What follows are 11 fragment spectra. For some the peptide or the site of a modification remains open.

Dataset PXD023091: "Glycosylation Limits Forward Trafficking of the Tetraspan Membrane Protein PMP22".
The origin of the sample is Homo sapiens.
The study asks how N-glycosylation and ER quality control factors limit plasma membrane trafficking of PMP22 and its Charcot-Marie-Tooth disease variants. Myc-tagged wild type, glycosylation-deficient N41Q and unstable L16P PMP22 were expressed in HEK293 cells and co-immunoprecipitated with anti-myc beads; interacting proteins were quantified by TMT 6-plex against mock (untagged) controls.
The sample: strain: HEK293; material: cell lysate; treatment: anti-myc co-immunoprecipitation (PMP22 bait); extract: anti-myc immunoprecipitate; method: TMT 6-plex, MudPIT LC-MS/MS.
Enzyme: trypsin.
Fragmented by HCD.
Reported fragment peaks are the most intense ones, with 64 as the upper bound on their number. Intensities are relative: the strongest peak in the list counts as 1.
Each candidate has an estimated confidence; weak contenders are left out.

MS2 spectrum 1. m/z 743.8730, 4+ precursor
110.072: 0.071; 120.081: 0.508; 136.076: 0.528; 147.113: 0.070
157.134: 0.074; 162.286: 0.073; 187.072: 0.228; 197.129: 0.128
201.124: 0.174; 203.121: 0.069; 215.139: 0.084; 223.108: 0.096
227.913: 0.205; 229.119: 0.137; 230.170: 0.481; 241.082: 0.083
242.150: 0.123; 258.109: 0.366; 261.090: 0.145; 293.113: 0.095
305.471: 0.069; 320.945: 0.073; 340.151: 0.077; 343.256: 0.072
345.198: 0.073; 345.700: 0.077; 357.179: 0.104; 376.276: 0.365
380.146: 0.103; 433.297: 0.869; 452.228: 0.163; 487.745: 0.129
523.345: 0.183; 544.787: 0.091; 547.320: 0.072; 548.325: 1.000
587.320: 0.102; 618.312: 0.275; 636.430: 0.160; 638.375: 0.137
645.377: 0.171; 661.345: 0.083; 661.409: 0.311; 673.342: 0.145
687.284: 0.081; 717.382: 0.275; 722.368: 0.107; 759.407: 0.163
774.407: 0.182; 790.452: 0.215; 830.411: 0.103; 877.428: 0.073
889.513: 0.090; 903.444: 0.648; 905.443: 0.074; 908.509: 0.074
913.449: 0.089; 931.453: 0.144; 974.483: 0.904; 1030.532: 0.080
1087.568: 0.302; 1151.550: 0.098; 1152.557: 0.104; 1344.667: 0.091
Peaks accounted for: 376.276 (y1); 433.297 (y2); 548.325 (y3); 661.409 (y4); 790.452 (y5); 889.513 (y6); 343.256 (b1); 618.312 (b3); 717.382 (b4); 774.407 (b5); 903.444 (b6); 974.483 (b7); 1087.568 (b8); 1344.667 (b10); 187.072 (int(GE)); 201.124 (int(EV-CO)); 229.119 (int(EV)); 242.150 (int(IQ)); 258.109 (int(QE)); 261.090 (int(ME)); 293.113 (int(YE)); 357.179 (int(QEV)); 380.146 (int(ESY)); 136.076 (immonium Y); 230.170 (intact tag)
Peptide matches:
1. [TMT6plex]-LC[Carbamidomethyl]DVGEAIQEVMESYEVEIDGK[TMT6plex] via the M+1 peak [near certain, 99%]

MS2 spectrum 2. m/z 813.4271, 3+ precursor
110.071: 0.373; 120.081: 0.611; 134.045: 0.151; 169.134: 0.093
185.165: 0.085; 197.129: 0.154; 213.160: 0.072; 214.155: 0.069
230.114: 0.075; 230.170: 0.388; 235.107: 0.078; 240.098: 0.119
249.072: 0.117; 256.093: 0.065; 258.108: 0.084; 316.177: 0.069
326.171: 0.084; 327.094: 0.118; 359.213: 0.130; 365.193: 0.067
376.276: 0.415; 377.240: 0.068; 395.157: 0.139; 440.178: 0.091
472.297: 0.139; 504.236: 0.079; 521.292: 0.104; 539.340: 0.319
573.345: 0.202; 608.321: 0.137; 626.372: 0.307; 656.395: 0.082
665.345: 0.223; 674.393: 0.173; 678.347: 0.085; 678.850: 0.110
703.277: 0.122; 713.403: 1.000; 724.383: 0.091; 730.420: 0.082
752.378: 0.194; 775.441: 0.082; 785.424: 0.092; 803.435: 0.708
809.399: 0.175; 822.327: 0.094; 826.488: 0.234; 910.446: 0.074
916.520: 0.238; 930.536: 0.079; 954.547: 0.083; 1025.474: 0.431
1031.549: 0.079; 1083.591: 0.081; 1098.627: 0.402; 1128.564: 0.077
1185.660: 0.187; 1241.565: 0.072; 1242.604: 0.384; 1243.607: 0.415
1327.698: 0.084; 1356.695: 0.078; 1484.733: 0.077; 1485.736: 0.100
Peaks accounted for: 376.276 (y1); 539.340 (y2); 626.372 (y3); 713.403 (y4); 826.488 (y5); 954.547 (y6); 1083.591 (y7); 359.213 (b1); 472.297 (b2); 573.345 (b3); 674.393 (b4); 803.435 (b5); 916.520 (b6); 1031.549 (b7); 1128.564 (b8); 1242.604 (b9); 1484.733 (b11); 785.424 (b5-H2O); 775.441 (a5); 230.114 (int(EQ-CO)); 240.098 (int(EQ-H2O)); 258.108 (int(EQ)); 327.094 (int(DN[Ammonia-loss]N)); 440.178 (int(IDN[Ammonia-loss]N)); 230.170 (intact tag); 1243.607 (b9 M+1); 1485.736 (b11 M+1)
Peptide matches:
1. [TMT6plex]-ELTTEIDN[Ammonia-loss]NIEQISSYK[TMT6plex] [toss-up, 60%]
2. [TMT6plex]-ELTTEIDNN[Ammonia-loss]IEQISSYK[TMT6plex] [long shot, 15%]
These differ only in where the modification sits.

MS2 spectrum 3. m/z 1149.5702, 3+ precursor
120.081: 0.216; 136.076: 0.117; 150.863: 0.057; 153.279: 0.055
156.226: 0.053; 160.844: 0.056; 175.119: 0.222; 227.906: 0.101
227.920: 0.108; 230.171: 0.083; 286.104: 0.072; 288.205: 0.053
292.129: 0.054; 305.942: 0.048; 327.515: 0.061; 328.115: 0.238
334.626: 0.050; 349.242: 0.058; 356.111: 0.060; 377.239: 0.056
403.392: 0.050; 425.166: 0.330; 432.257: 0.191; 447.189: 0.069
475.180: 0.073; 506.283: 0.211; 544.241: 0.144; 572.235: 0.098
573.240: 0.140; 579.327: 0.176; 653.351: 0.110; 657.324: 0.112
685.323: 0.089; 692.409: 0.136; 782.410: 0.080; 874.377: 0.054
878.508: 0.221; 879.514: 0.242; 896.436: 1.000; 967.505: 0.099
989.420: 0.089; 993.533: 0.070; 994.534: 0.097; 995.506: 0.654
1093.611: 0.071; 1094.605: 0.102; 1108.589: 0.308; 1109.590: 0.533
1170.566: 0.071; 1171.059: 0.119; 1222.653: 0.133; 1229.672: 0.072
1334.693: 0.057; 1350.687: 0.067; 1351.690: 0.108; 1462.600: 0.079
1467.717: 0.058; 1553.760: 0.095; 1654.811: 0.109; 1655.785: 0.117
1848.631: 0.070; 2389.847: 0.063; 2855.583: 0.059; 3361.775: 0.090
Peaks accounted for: 175.119 (y1); 288.205 (y2); 432.257 (y4); 579.327 (y5); 692.409 (y6); 878.508 (y8); 993.533 (y9); 1350.687 (y12); 377.239 (b1); 506.283 (b2); 653.351 (b3); 896.436 (b5); 995.506 (b6); 1108.589 (b7); 349.242 (a1); 967.505 (a6); 292.129 (int(FGS)); 328.115 (int(PDD)); 425.166 (int(PPDD)); 475.180 (int(PDDF)); 572.235 (int(PPDDF)); 685.323 (int(PPDDFL)); 120.081 (immonium F); 230.171 (intact tag); 573.240 (int(PPDDF) M+1); 879.514 (y8 M+1); 994.534 (y9 M+1); 1109.590 (b7 M+1); 1351.690 (y12 M+1)
Peptide matches:
1. [TMT6plex]-FEFQDVIPPDDFLTSDEEVDSVLFGSLR via the M+1 peak [near certain, 99%]

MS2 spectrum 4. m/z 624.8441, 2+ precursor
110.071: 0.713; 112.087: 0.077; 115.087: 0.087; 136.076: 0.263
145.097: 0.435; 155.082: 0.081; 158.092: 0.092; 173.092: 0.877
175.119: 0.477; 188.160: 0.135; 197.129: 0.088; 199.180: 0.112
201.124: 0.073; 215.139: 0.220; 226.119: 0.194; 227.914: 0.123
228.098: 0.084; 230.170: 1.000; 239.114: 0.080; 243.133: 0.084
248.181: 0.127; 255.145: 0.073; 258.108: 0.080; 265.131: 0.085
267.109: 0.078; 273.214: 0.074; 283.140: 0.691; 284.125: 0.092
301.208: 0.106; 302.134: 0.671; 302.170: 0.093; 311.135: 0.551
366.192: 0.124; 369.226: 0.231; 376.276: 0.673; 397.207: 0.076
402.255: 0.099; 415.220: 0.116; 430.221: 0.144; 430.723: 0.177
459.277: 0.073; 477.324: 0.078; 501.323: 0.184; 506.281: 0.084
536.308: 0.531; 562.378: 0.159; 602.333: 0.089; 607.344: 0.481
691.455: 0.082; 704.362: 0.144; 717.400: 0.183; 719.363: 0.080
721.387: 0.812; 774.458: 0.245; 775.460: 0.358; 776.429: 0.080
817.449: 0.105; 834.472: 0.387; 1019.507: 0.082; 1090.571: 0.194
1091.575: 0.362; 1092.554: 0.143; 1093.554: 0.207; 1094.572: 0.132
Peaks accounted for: 376.276 (y1); 536.308 (y2); 607.344 (y3); 721.387 (y4); 834.472 (y5); 173.092 (b2); 302.134 (b3); 415.220 (b4); 704.362 (y4-NH3); 817.449 (y5-NH3); 155.082 (b2-H2O); 284.125 (b3-H2O); 397.207 (b4-H2O); 145.097 (a2); 230.170 (intact tag)
Peptide matches:
1. TAELLNAC[Carbamidomethyl]K[TMT6plex] [near certain, 99%]

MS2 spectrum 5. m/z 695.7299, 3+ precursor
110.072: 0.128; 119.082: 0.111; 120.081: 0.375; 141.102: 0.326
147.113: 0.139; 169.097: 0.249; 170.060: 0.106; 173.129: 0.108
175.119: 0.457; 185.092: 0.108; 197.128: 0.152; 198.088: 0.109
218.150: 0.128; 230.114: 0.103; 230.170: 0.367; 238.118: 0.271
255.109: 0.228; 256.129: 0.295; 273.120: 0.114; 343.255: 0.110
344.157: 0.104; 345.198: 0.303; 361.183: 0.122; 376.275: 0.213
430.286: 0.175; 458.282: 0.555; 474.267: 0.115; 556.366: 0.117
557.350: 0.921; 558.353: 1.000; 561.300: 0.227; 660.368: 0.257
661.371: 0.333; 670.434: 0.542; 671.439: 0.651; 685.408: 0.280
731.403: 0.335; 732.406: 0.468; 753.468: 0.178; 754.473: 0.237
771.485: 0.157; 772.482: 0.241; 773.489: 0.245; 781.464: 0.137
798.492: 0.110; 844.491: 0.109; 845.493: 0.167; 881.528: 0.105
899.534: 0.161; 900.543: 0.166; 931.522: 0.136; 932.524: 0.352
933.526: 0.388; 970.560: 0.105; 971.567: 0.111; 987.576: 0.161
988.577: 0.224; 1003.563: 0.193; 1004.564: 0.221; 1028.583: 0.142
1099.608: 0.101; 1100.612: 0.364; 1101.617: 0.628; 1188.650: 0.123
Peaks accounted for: 175.119 (y1); 361.183 (y3); 474.267 (y4); 561.300 (y5); 660.368 (y6); 731.403 (y7); 844.491 (y8); 931.522 (y9); 1099.608 (y11); 345.198 (b1); 458.282 (b2); 557.350 (b3); 670.434 (b4); 771.485 (b5); 899.534 (b6); 344.157 (y3-NH3); 753.468 (b5-H2O); 881.528 (b6-H2O); 430.286 (a2); 238.118 (int(SPA-H2O)); 256.129 (int(SPA)); 230.170 (intact tag); 900.543 (b6 M+1)
Peptide matches:
1. [TMT6plex]-DIVLTQSPASLAVSLGQ[Deamidated]R [near certain, 98%]

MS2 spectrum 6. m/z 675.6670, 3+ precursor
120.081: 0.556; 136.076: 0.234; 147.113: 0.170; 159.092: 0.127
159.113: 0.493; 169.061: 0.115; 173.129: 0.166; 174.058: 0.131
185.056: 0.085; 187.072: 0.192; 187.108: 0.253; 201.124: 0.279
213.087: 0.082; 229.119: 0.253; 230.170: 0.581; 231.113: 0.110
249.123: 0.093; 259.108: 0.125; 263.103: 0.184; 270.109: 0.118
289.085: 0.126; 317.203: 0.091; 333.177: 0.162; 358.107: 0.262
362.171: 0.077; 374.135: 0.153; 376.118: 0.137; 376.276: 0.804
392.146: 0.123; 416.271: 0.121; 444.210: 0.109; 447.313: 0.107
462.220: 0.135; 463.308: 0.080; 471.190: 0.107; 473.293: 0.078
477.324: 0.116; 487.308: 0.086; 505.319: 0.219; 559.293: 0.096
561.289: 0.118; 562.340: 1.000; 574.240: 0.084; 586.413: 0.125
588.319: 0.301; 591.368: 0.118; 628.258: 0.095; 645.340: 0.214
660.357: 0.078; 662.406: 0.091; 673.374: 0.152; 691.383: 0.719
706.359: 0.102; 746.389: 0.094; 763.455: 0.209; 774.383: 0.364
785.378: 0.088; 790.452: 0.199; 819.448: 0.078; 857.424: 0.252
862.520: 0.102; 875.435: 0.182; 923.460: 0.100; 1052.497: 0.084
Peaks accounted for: 376.276 (y1); 505.319 (y2); 562.340 (y3); 691.383 (y4); 790.452 (y5); 187.108 (b2); 487.308 (y2-H2O); 673.374 (y4-H2O); 628.258 (b7-H2O); 159.113 (a2); 362.171 (int(FDV)); 374.135 (int(EFD-H2O)); 392.146 (int(EFD)); 120.081 (immonium F); 230.170 (intact tag)
Peptide matches:
1. SVGDGETVEFDVVEGEK[TMT6plex] [very likely, 90%]

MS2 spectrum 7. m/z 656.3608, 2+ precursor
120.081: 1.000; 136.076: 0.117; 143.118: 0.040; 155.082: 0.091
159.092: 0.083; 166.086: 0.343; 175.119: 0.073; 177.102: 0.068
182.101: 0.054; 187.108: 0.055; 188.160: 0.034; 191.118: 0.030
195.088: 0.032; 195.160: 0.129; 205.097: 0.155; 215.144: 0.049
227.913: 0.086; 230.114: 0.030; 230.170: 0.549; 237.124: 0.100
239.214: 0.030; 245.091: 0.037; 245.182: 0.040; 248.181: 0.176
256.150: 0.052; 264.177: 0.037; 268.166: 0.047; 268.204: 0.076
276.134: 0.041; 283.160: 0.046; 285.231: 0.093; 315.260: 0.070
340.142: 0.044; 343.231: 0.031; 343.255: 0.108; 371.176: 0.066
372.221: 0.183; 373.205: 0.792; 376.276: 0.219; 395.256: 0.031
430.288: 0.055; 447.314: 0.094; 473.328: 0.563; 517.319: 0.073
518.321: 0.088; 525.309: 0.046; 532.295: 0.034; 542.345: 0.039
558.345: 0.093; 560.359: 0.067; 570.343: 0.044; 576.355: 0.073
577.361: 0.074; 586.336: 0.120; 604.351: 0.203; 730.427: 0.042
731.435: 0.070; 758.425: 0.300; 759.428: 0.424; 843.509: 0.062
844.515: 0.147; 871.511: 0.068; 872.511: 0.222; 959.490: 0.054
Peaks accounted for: 166.086 (y1); 237.124 (y2); 343.255 (b1); 430.288 (b2); 517.319 (b3); 604.351 (b4); 758.425 (b6); 871.511 (b7); 276.134 (y3-H2O); 586.336 (b4-H2O); 315.260 (a1); 576.355 (a4); 730.427 (a6); 843.509 (a7); 268.166 (int(PGL)); 120.081 (immonium F); 230.170 (intact tag)
Peptide matches:
1. [TMT6plex]-LSSSPGLFGAF [near certain, 99%]

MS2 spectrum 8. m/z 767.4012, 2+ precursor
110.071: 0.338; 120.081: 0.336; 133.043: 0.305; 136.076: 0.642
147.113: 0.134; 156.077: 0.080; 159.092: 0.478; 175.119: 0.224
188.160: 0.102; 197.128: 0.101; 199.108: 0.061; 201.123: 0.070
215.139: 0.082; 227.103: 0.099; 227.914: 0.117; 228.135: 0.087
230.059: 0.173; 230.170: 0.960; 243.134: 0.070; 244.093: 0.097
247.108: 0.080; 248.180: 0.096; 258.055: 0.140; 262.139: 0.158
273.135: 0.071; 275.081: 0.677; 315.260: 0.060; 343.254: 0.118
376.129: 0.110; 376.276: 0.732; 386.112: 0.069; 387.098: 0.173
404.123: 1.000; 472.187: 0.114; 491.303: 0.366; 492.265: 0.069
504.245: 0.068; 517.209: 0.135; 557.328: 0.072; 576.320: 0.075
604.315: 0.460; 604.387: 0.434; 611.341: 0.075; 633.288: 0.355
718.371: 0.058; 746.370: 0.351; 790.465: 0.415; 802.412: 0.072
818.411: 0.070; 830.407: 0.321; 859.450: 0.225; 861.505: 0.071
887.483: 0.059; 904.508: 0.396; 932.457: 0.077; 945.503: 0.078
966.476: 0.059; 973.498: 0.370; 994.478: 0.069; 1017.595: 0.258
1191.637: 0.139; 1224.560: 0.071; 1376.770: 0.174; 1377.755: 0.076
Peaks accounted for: 376.276 (y1); 491.303 (y2); 604.387 (y3); 790.465 (y4); 904.508 (y5); 1017.595 (y6); 275.081 (b2); 404.123 (b3); 517.209 (b4); 887.483 (y5-NH3); 557.328 (y7-NH3^2); 258.055 (b2-NH3); 386.112 (b3-H2O); 387.098 (b3-NH3); 133.043 (a1); 376.129 (a3); 215.139 (int(EI-CO)); 228.135 (int(IN)); 243.134 (int(EI)); 244.093 (int(NE)); 159.092 (immonium W); 230.170 (intact tag)
Peptide matches:
1. C[Carbamidomethyl]NEIINWLDK[TMT6plex] [near certain, 99%]

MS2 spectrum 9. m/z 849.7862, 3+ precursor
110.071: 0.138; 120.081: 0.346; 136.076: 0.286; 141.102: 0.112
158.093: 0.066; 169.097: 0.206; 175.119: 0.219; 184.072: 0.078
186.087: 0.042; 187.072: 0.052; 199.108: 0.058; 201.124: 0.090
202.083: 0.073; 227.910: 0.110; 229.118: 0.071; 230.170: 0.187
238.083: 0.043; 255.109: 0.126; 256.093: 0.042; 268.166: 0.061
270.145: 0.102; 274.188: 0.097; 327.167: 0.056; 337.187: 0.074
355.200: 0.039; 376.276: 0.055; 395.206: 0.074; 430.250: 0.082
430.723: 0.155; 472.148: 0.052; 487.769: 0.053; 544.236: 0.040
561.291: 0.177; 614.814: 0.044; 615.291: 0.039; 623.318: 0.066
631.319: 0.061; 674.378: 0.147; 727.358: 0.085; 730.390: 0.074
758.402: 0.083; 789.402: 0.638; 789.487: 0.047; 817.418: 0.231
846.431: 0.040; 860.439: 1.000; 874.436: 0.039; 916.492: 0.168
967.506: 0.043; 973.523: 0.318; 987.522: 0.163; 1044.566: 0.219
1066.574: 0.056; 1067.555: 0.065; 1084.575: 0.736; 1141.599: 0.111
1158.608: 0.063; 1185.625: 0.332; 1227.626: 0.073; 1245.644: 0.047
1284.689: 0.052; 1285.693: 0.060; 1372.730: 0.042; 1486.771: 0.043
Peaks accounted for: 175.119 (y1); 274.188 (y2); 631.319 (y5); 730.390 (y6); 817.418 (y7); 916.492 (y8); 987.522 (y9); 430.250 (b2); 561.291 (b3); 674.378 (b4); 789.402 (b5); 860.439 (b6); 973.523 (b7); 1044.566 (b8); 1158.608 (b9); 1245.644 (b10); 158.093 (y1-NH3); 1227.626 (b10-H2O); 184.072 (int(NS-H2O)); 186.087 (int(AN)); 187.072 (int(DA)); 201.124 (int(VT)); 202.083 (int(NS)); 229.118 (int(ID)); 230.170 (intact tag)
Peptide matches:
1. [TMT6plex]-AEMIDALANSVTP[Oxidation]AVSVNNEVR via the M+2 peak [very likely, 90%]

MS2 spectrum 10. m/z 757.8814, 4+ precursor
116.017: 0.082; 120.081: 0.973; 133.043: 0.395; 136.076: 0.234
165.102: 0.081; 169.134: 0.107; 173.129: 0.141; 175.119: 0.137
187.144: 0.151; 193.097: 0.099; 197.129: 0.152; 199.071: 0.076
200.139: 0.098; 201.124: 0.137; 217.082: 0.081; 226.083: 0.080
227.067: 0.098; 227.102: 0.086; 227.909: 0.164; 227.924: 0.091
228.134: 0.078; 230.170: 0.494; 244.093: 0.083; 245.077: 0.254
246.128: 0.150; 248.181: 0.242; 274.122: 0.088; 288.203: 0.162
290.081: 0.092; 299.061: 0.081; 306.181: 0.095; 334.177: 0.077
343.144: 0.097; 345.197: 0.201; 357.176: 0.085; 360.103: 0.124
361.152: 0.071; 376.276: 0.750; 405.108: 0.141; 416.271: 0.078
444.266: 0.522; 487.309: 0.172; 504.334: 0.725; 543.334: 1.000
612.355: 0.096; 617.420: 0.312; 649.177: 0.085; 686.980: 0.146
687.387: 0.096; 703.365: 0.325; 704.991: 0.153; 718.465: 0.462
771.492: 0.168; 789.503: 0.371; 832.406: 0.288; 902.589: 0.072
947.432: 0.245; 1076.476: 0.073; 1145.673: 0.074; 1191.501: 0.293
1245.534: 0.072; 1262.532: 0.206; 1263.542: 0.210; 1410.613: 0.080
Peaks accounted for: 376.276 (y1); 504.334 (y2); 617.420 (y3); 718.465 (y4); 789.503 (y5); 902.589 (y6); 1145.673 (y8); 345.197 (b1); 444.266 (b2); 543.334 (b3); 703.365 (b4); 832.406 (b5); 947.432 (b6); 1076.476 (b7); 1191.501 (b8); 1262.532 (b9); 487.309 (y2-NH3); 771.492 (y5-H2O); 416.271 (a2); 173.129 (int(LS-CO)); 200.139 (int(NI-CO)); 201.124 (int(LS)); 217.082 (int(ED-CO)); 226.083 (int(EN-H2O)); 227.067 (int(ED-H2O)); 228.134 (int(NI)); 244.093 (int(EN)); 245.077 (int(ED)); 246.128 (int(C[Carbamidomethyl]L-CO)); 274.122 (int(C[Carbamidomethyl]L)); 290.081 (int(C[Carbamidomethyl]E)); 343.144 (int(C[Carbamidomethyl]LS-H2O)); 357.176 (int(LEN)); 360.103 (int(DED)); 361.152 (int(C[Carbamidomethyl]LS)); 405.108 (int(C[Carbamidomethyl]ED)); 120.081 (immonium F); 133.043 (immonium C(cam)); 230.170 (intact tag); 1263.542 (b9 M+1)
Peptide matches:
1. [TMT6plex]-DVVC[Carbamidomethyl]EDEDAFC[Carbamidomethyl]LSLENIATLQK[TMT6plex] via the M+1 peak [near certain, 99%]

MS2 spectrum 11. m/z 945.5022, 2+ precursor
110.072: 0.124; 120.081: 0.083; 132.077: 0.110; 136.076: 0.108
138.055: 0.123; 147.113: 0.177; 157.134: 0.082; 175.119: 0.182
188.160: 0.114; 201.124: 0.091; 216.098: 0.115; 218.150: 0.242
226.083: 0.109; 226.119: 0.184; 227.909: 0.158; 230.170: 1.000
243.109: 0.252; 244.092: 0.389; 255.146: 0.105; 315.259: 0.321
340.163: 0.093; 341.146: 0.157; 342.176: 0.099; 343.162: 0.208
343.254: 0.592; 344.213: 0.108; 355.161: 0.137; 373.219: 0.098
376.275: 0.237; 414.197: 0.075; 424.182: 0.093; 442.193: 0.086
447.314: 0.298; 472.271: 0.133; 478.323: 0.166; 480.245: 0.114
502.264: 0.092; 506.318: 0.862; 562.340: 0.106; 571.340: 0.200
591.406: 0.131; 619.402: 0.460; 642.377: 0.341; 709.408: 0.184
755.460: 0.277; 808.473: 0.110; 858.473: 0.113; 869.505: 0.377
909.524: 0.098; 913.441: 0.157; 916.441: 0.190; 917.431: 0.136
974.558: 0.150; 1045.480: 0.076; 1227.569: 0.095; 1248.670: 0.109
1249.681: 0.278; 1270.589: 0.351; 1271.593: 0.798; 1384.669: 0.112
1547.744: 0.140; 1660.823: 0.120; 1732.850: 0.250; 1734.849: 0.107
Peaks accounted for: 175.119 (y1); 373.219 (y3); 502.264 (y4); 916.441 (y8); 1045.480 (y9); 1270.589 (y11); 343.254 (b1); 506.318 (b2); 619.402 (b3); 255.146 (y2-NH3); 315.259 (a1); 478.323 (a2); 591.406 (a3); 355.161 (int(PQE)); 136.076 (immonium Y); 230.170 (intact tag); 1271.593 (y11 M+1)
Peptide matches:
1. [TMT6plex]-LYLPQEPTSEETPR via the M+1 peak [very likely, 95%]